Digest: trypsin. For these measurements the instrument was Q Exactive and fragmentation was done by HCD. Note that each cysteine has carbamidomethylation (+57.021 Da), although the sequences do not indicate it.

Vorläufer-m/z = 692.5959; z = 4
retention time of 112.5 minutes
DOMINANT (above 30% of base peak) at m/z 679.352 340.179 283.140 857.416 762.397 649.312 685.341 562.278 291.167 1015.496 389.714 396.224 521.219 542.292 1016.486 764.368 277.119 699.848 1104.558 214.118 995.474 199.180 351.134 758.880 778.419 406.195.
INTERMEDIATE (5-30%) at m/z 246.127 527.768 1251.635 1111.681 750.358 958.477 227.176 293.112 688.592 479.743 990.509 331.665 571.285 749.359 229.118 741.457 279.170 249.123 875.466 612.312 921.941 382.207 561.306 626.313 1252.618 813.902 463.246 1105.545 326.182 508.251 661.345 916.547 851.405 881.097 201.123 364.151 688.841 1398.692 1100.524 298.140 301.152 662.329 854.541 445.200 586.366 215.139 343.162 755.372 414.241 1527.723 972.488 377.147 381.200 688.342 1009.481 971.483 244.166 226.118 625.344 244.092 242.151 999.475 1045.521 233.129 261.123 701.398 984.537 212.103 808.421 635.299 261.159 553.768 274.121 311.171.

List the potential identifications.
KANVEHVFESVEFFNDLLKDDGSK
Match probability: 0.99
Alternatives: nothing close

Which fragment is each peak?
199.180  internal-LL-CO
201.123  internal-VE-CO
214.118  internal-NV
227.176  internal-LL
229.118  internal-VE
249.123  internal-FE-CO
277.119  internal-FE
291.167  y3
331.665  b6-NH3²⁺
340.179  b6²⁺
343.162  internal-NVE
364.151  internal-FES
377.147  internal-FND
381.200  b7-NH3²⁺
389.714  b7²⁺
396.224  b4-NH3
406.195  y4
463.246  b8²⁺
521.219  y5
527.768  b9²⁺
542.292  b5
562.278  b10-H2O²⁺
571.285  b10²⁺
612.312  b11-NH3²⁺
626.313  y11²⁺
649.312  y6
661.345  b6-H2O
662.329  b6-NH3
679.352  b6
685.341  b12²⁺
688.342  precursor-NH3⁴⁺
688.592  precursor-NH3⁴⁺ 13C
688.841  precursor-NH3⁴⁺ 13C2
699.848  y12²⁺
750.358  b13-NH3²⁺
758.880  b13²⁺
762.397  y7
764.368  y13²⁺
778.419  b7
813.902  y14²⁺
857.416  y15²⁺
921.941  y16²⁺
990.509  y9
995.474  y17²⁺
1104.558  y10
1398.692  y12
1527.723  y13

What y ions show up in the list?
y3, y4, y5, y6, y7, y9, y10, y11, y12, y13, y14, y15, y16 and y17.

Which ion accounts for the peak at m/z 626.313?
m/z 626.313 = y11²⁺; the last 11 residues (FNDLLKDDGSK), charge 2+.

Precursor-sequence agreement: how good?
Against the calculated m/z of 692.5948, the error is +1.6 ppm.

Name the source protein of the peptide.
AMP-dependent synthetase/ligase domain-containing protein (NEMVEDRAFT_v1g65411, A7TB78), residues 96 to 119.